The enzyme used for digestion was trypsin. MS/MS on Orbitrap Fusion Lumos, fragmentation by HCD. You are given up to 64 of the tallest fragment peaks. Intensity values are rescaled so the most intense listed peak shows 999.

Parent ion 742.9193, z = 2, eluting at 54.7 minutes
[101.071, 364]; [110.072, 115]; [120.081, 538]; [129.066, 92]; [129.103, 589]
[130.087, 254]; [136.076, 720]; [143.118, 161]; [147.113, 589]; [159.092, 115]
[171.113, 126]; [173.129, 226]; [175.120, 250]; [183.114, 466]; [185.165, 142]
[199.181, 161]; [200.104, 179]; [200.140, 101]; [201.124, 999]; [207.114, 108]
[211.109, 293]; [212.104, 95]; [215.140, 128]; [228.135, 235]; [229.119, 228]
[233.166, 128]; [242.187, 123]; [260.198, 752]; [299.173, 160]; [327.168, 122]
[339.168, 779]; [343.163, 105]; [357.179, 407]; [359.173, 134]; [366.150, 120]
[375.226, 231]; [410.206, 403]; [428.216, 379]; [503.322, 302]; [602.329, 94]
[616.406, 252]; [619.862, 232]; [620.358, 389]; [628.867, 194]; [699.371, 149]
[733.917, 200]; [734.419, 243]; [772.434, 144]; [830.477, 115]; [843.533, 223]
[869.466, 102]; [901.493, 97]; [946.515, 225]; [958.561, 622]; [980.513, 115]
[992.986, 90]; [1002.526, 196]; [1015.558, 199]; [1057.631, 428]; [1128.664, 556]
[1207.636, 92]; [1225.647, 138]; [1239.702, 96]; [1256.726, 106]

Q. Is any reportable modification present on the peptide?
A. The answer is no.

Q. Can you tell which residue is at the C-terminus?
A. It is lysine (K).

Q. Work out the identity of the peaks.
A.
m/z 147.113: y1
m/z 260.198: y2
m/z 375.226: y3
m/z 503.322: y4
m/z 616.406: y5
m/z 843.533: y7
m/z 958.561: y8
m/z 1057.631: y9
m/z 1128.664: y10
m/z 1256.726: y11
m/z 628.867: y11++
m/z 229.119: b2
m/z 357.179: b3
m/z 428.216: b4
m/z 1225.647: b11
m/z 129.103: y1-H2O
m/z 130.087: y1-NH3
m/z 242.187: y2-H2O
m/z 1239.702: y11-NH3
m/z 619.862: y11-H2O++
m/z 620.358: y11-NH3++
m/z 211.109: b2-H2O
m/z 339.168: b3-H2O
m/z 410.206: b4-H2O
m/z 1207.636: b11-H2O
m/z 201.124: a2
m/z 733.917: p-H2O++
m/z 143.118: internal AV-CO
m/z 171.113: internal AV
m/z 200.104: internal QA
m/z 200.140: internal VQ-CO
m/z 228.135: internal VQ
m/z 299.173: internal VQA
m/z 343.163: internal DNI
m/z 101.071: immonium Q
m/z 734.419: p-H2O++ 13C

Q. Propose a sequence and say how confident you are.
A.
1. EVQAVDNILKDIK	almost certain, 99%

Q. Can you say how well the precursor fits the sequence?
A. Referenced to the computed m/z of 742.9196, the error is -0.4 ppm.